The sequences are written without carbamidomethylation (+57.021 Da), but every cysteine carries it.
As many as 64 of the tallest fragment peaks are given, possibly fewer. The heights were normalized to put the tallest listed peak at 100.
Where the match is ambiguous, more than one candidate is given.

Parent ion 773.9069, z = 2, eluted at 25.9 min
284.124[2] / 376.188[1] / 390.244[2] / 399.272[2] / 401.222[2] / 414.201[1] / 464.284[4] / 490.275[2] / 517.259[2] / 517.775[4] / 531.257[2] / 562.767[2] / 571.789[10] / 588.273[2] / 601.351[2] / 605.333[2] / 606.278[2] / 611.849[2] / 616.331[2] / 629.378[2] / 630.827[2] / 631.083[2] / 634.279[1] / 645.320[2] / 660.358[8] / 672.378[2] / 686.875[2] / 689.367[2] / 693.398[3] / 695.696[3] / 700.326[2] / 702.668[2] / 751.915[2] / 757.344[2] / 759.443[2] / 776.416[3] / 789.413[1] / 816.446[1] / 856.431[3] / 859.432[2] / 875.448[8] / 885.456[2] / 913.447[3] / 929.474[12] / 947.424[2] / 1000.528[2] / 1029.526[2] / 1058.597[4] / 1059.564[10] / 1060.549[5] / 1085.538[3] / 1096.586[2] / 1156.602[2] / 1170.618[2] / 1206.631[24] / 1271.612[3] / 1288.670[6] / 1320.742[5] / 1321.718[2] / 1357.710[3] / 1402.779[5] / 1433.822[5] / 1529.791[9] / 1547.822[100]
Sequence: (+43.01)-TSGKLDIEDREIK
Confidence: 0.30
Neutral mass: 1545.799 Da
Identified fragments:
- y5, 660.36
- y6, 789.41
- y12, 1402.78
- b6, 645.32
- y7-NH3, 885.46

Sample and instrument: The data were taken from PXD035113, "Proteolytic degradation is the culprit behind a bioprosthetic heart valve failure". Sample species: Homo sapiens. The enzyme used for digestion was trypsin. Measured on maXis.